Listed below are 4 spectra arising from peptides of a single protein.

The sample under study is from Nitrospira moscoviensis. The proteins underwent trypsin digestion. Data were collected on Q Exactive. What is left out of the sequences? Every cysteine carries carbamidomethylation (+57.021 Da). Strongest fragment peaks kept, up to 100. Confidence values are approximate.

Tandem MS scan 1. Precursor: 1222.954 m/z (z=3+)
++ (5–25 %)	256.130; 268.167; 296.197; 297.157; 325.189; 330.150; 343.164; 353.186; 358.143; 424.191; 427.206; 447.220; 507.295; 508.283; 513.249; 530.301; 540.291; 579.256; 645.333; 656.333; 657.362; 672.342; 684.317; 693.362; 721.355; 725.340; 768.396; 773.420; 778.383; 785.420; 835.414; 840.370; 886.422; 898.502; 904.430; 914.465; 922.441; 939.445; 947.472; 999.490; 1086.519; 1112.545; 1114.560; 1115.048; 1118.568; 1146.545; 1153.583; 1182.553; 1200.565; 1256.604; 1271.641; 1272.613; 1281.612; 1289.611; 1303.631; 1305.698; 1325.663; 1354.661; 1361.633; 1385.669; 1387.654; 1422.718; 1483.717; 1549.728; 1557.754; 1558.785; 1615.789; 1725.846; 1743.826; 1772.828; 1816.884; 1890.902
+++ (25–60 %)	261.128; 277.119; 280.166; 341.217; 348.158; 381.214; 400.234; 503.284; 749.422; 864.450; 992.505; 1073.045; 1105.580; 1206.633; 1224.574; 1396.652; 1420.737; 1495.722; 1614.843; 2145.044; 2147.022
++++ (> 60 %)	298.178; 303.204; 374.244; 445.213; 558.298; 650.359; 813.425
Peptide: LNLPSLM(+15.99)LYGGSIM(+15.99)PGTFQGHDVTIQDVFEAVGK
Est. probability: 0.99
Ion assignments: 303.20 [y3], 374.24 [y4], 503.28 [y5], 650.36 [y6], 749.42 [y7], 864.45 [y8], 992.51 [y9], 1105.58 [y10], 1206.63 [y11], 1305.70 [y12], 1420.74 [y13], 1614.84 [y15], 2145.04 [y20], 1073.05 [y20++], 1146.55 [y21++], 1303.63 [y25++], 341.22 [b3], 785.42 [b7], 898.50 [b8], 1281.61 [b24++], 1725.85 [y16-NH3], 1114.56 [y21-CH4SO++], 1271.64 [y25-CH4SO++], 507.30 [b5-H2O], 508.28 [b5-NH3], 768.40 [b7-NH3], 1115.05 [b21-H2O++], 1272.61 [b24-H2O++], 256.13 [internal PGT], 280.17 [internal LPS-H2O], 298.18 [internal LPS], 325.19 [internal NLP], 330.15 [internal SLM(+15.99)-H2O], 343.16 [internal QDV], 348.16 [internal SLM(+15.99)], 424.19 [internal M(+15.99)LY], 445.21 [internal PSLM(+15.99)], 447.22 [internal VFEA], 558.30 [internal PSLM(+15.99)L], 721.36 [internal PSLM(+15.99)LY]

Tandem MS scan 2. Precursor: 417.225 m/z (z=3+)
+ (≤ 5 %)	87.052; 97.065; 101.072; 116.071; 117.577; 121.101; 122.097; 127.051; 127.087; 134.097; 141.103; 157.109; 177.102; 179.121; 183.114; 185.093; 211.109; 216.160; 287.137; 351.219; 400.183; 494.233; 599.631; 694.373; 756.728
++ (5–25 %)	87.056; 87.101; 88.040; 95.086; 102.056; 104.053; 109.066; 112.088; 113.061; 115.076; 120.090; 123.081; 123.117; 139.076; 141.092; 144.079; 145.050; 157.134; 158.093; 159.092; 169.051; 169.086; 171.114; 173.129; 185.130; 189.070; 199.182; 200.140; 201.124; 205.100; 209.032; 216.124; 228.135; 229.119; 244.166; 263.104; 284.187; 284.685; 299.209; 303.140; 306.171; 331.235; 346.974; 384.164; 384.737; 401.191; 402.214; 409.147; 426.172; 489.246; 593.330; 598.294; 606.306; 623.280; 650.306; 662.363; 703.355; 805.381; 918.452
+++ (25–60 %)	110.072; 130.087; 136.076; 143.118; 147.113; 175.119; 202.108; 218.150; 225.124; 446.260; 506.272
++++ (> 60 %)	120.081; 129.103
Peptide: NGDRITFDIAK
Est. probability: 0.99
Ion assignments: 147.11 [y1], 218.15 [y2], 331.24 [y3], 446.26 [y4], 593.33 [y5], 694.37 [y6], 129.10 [y1-H2O], 130.09 [y1-NH3], 200.14 [y2-H2O], 201.12 [y2-NH3], 426.17 [b4-NH3], 87.06 [a1], 144.08 [a2], 88.04 [immonium D], 112.09 [immonium R-NH3], 120.08 [immonium F]

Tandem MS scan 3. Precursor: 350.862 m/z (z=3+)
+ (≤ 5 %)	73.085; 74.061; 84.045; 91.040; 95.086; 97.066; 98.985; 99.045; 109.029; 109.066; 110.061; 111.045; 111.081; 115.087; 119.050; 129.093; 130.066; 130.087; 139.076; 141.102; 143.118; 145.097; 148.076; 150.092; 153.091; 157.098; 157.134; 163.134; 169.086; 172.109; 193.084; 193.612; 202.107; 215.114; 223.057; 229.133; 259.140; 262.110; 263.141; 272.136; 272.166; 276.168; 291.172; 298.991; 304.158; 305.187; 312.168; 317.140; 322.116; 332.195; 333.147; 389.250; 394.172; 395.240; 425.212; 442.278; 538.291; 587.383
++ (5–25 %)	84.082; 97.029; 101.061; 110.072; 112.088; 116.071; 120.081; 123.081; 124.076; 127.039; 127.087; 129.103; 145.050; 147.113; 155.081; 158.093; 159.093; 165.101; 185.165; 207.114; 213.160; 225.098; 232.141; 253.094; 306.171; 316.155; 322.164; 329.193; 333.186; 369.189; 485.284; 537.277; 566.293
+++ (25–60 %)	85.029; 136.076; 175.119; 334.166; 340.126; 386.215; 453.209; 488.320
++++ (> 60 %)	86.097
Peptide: SHDLLVGPGR
Est. probability: 0.99
Ion assignments: 175.12 [y1], 232.14 [y2], 329.19 [y3], 165.10 [y3++], 386.22 [y4], 193.61 [y4++], 485.28 [y5], 225.10 [b2], 340.13 [b3], 453.21 [b4], 566.29 [b5], 333.19 [b6++], 158.09 [y1-NH3], 215.11 [y2-NH3], 312.17 [y3-NH3], 369.19 [y4-NH3], 291.17 [y6-NH3++], 322.12 [b3-H2O], 425.21 [a4], 86.10 [immonium L/I], 110.07 [immonium H], 112.09 [immonium R-NH3]

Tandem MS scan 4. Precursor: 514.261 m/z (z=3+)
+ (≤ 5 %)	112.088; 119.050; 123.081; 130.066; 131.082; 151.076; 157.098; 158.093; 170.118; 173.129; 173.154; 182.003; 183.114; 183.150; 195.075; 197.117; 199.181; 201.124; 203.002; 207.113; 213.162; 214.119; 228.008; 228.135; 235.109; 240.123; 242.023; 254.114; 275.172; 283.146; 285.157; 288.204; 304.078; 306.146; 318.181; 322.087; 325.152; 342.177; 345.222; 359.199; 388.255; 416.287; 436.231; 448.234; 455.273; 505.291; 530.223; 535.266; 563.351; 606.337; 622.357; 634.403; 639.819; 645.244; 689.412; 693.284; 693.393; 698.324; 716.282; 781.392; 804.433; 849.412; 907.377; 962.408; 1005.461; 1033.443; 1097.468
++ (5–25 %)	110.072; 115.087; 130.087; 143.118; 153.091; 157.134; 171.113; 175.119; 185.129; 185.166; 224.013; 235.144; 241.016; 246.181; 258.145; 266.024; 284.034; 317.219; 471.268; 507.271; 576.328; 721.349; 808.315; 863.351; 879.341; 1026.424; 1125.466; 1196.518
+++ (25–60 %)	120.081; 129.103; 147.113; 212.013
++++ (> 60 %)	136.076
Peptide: VYDREEDAFVAVK
Est. probability: 0.99
Ion assignments: 147.11 [y1], 246.18 [y2], 317.22 [y3], 416.29 [y4], 563.35 [y5], 639.82 [y11++], 721.35 [y12++], 907.38 [b7], 129.10 [y1-H2O], 130.09 [y1-NH3], 235.14 [a2], 318.18 [internal AFV], 530.22 [internal DREE], 112.09 [immonium R-NH3], 120.08 [immonium F], 136.08 [immonium Y]
Probable co-eluting peptide: HGLQAVQDLAAMRK [z=3] - 436.23 [b4], 505.29 [y4], 507.27 [b5], 576.33 [y5], 606.34 [b6], 689.41 [y6]

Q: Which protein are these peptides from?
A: Dihydroxy-acid dehydratase (ilvD, A0A0K2GGT9).

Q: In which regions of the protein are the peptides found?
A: SHDLLVGPGR (9-18), LNLPSLMLYGGSIMPGTFQGHDVTIQDVFEAVGK (139-172), VYDREEDAFVAVK (410-422), NGDRITFDIAK (499-509).

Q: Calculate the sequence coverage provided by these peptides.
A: 12%, that is 68 of 557 residues.